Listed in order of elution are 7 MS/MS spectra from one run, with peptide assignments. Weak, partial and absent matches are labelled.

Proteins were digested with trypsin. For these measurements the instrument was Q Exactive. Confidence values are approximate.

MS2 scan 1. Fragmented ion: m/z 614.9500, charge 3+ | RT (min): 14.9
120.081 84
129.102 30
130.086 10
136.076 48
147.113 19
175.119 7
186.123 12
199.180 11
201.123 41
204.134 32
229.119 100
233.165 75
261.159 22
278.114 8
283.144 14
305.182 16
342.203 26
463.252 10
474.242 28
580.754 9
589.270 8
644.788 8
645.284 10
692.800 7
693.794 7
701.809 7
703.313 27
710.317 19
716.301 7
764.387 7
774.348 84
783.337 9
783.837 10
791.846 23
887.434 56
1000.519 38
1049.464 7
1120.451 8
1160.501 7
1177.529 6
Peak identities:
| m/z | ion |
|---|---|
| 147.11 | y1 +K |
| 204.13 | y2 +G |
| 305.18 | y3 +T |
| 463.25 | y5 +GT |
| 1049.46 | y9 |
| 1177.53 | y10 +Q |
| 589.27 | y10(2+) |
| 710.32 | y12(2+) +NQ |
| 791.85 | y13(2+) +Y |
| 261.16 | b2 +IF |
| 129.10 | y1-H2O |
| 130.09 | y1-NH3 |
| 186.12 | y2-H2O |
| 1160.50 | y10-NH3 |
| 580.75 | y10-NH3(2+) |
| 644.79 | y11-NH3(2+) |
| 701.81 | y12-NH3(2+) |
| 783.34 | y13-NH3(2+) |
| 233.17 | a2 |
| 278.11 | internal-YN |
| 120.08 | immonium F |
| 136.08 | immonium Y |
| 645.28 | y11-NH3(2+) M+1 |
| 783.84 | y13-NH3(2+) M+1 |
Likeliest peptide: IFYNQQNH(+57.02)YDGTTGK
Probability: 50%
Runners-up: IFYNQQNHYD(+57.02)GTTGK [20%]

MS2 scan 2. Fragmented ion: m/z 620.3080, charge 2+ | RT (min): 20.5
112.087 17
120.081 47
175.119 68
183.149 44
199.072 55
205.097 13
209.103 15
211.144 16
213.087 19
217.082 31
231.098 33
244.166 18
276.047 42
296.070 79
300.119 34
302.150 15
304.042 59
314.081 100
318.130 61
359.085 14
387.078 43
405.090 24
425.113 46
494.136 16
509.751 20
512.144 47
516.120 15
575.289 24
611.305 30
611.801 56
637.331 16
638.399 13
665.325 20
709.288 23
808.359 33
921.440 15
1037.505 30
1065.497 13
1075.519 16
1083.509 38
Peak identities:
| m/z | ion |
|---|---|
| 175.12 | y1 +R |
| 575.29 | y5 |
| 205.10 | b2 +FG |
| 302.15 | b3 +P |
| 665.33 | b6 +LVE(+21.98) |
| 1065.50 | b10 |
| 709.29 | y6-NH3 |
| 808.36 | y7-NH3 |
| 921.44 | y8-NH3 |
| 509.75 | y9-NH3(2+) |
| 1075.52 | y10-NH3 |
| 637.33 | a6 |
| 1037.51 | a10 |
| 611.31 | prec-H2O(2+) |
| 611.80 | prec-NH3(2+) |
| 112.09 | immonium R-NH3 |
| 120.08 | immonium F |
Likeliest peptide: FGPLVEQGQSR plus a sodium ion in place of a proton (+21.982 Da), site not determined
Probability: 30%

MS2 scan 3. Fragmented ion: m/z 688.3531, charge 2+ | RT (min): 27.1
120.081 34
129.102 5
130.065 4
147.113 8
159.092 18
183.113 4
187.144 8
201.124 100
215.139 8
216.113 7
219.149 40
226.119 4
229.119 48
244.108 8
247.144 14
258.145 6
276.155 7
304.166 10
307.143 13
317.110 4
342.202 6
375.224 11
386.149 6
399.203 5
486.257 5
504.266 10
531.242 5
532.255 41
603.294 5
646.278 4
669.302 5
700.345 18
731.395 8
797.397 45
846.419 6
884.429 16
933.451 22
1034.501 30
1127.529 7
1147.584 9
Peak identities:
| m/z | ion |
|---|---|
| 147.11 | y1 +K |
| 276.16 | y2 +E |
| 375.22 | y3 +V |
| 504.27 | y4 +E |
| 731.40 | y6 +NI |
| 846.42 | y7 +N(+0.98) |
| 933.45 | y8 +S |
| 1034.50 | y9 +T |
| 1147.58 | y10 +L |
| 229.12 | b2 +DI |
| 342.20 | b3 +L |
| 129.10 | y1-H2O |
| 258.15 | y2-H2O |
| 486.26 | y4-H2O |
| 201.12 | a2 |
| 187.14 | internal-LT-CO |
| 215.14 | internal-LT |
| 317.11 | internal-SN(+0.98)N |
Likeliest peptide: DILTSN(+0.98)NIEVEK
Probability: 95%
Explained intensity: 49% | Order not shown by the fragments: D1-I2, N7-I8

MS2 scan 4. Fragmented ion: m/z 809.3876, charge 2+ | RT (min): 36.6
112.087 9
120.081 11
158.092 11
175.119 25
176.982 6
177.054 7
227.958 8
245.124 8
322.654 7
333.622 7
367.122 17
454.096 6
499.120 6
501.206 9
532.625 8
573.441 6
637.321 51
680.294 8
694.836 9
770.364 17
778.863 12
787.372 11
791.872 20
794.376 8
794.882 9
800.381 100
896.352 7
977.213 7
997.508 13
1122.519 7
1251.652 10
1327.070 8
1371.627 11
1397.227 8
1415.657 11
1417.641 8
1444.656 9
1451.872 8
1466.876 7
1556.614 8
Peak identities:
| m/z | ion |
|---|---|
| 175.12 | y1 +R |
| 1251.65 | y11 |
| 694.84 | y12(2+) +D(+21.98) |
| 367.12 | b3 +QTD(+21.98) |
| 896.35 | b8 |
| 1122.52 | b10 +LL |
| 158.09 | y1-NH3 |
| 245.12 | y2-NH3 |
| 1371.63 | y12-NH3 |
| 800.38 | prec-H2O(2+) |
| 112.09 | immonium R-NH3 |
| 120.08 | immonium F |
Likeliest peptide: QTDMQGVNLLFSSR + a sodium ion in place of a proton (+21.982 Da) (site open)
Probability: 40%

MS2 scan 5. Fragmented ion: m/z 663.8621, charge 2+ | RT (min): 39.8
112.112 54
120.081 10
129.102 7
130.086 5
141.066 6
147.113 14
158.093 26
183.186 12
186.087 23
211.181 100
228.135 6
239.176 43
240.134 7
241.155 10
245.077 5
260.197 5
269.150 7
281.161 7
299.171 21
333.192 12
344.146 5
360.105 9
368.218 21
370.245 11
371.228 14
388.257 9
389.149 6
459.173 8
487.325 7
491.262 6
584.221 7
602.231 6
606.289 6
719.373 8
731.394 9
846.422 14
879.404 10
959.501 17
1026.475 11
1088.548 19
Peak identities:
| m/z | ion |
|---|---|
| 147.11 | y1 +K |
| 260.20 | y2 +I |
| 388.26 | y3 +Q |
| 487.33 | y4 +V |
| 731.39 | y6 +DE |
| 846.42 | y7 +D |
| 959.50 | y8 +L |
| 1088.55 | y9 +E |
| 239.18 | b2 +(+26.02)-VL |
| 368.22 | b3 +E |
| 129.10 | y1-H2O |
| 130.09 | y1-NH3 |
| 370.25 | y3-H2O |
| 371.23 | y3-NH3 |
| 211.18 | a2 |
| 228.14 | internal-VQ |
| 245.08 | internal-DE |
| 344.15 | internal-LDD |
| 360.11 | internal-DDE |
| 459.17 | internal-DDEV |
Likeliest peptide: (+26.02)-VLELDDEVQIK
Probability: 80%

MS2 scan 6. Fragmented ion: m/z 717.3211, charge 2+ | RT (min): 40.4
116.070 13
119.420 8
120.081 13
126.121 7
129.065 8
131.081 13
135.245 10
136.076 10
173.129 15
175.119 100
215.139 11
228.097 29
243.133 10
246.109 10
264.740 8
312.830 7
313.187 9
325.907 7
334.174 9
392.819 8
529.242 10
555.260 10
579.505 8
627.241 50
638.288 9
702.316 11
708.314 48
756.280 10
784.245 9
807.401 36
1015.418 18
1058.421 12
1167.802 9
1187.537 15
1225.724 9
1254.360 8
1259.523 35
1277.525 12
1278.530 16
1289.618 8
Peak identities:
| m/z | ion |
|---|---|
| 175.12 | y1 +R |
| 807.40 | y6 |
| 638.29 | y10(2+) |
| 246.11 | b3 +ASS |
| 627.24 | b6 +IMD(+21.98) |
| 756.28 | b7 +E |
| 1259.52 | b11 |
| 1058.42 | y8-NH3 |
| 228.10 | b3-H2O |
| 131.08 | a2 |
| 708.31 | prec-H2O(2+) |
| 215.14 | internal-EL-CO |
| 243.13 | internal-EL |
| 120.08 | immonium F |
Likeliest peptide: ASSIMDELFQDR with a sodium ion in place of a proton (+21.982 Da); the site is not settled
Probability: 25%

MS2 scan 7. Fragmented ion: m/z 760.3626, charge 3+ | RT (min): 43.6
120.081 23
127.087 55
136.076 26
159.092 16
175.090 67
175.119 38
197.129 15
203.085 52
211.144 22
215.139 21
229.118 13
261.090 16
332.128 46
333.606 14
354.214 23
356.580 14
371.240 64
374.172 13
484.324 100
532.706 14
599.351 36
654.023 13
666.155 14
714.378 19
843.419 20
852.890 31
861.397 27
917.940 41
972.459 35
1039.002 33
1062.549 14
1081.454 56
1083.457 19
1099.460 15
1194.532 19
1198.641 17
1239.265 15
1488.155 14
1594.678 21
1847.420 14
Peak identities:
| m/z | ion |
|---|---|
| 175.12 | y1 +R |
| 371.24 | y3 +PV |
| 484.32 | y4 +I |
| 599.35 | y5 +D |
| 714.38 | y6 +D |
| 843.42 | y7 +E |
| 972.46 | y8 +E |
| 1198.64 | y10 +LI |
| 861.40 | y14(2+) |
| 917.94 | y15(2+) +L |
| 1039.00 | y17(2+) +EL |
| 203.09 | b2 +AM |
| 332.13 | b3 +E |
| 1081.45 | b9 |
| 1194.53 | b10 +L |
| 354.21 | y3-NH3 |
| 852.89 | y14-NH3(2+) |
| 175.09 | a2 |
| 197.13 | internal-PV |
| 211.14 | internal-IP |
| 229.12 | internal-DL |
| 261.09 | internal-ME |
| 374.17 | internal-MEL |
Likeliest peptide: AMELLQEEDLIEEDDIPVR with a sodium ion in place of a proton (+21.982 Da) (unlocalised)
Probability: 90%